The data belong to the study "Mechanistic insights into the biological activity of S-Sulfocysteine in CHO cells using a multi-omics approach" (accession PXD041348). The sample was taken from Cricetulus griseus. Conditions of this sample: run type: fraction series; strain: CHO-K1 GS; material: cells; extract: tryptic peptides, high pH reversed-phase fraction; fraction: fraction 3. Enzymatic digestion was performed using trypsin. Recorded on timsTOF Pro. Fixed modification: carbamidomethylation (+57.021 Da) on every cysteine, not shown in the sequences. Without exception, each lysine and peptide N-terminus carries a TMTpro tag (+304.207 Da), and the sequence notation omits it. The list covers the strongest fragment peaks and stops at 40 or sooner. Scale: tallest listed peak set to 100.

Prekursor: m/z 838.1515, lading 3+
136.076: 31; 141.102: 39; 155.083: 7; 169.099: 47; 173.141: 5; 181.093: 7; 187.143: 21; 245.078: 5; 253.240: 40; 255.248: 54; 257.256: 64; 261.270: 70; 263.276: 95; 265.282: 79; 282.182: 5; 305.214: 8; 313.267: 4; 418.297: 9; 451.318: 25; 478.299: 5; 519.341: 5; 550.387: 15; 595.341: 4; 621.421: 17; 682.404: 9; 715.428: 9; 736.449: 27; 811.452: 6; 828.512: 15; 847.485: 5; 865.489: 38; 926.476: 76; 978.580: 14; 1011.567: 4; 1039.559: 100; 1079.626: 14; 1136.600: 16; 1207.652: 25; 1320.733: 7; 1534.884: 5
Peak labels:
mz,ion
451.318,y1 +K
550.387,y2 +V
621.421,y3 +A
736.449,y4 +D
865.489,y5 +E
978.580,y6 +I
1079.626,y7 +T
418.297,b1 +I
519.341,b2 +T
682.404,b3 +Y
811.452,b4 +E
926.476,b5 +D
1039.559,b6 +L
1136.600,b7 +P
1207.652,b8 +A
1320.733,b9 +I
1534.884,b11 +IT
847.485,y5-H2O
1011.567,a6
245.078,internal ED
282.182,internal LPA
136.076,immonium Y
305.214,cleaved tag
Assignment: ITYEDLPAIITIEDAVK [99%]
Calculated monoisotopic mass: 2511.4333 Da; Mass error: -0.3 ppm; Cleavages seen: 16 of 16; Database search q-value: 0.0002; Neutral mass: 2511.433 Da; Order not shown by the fragments: none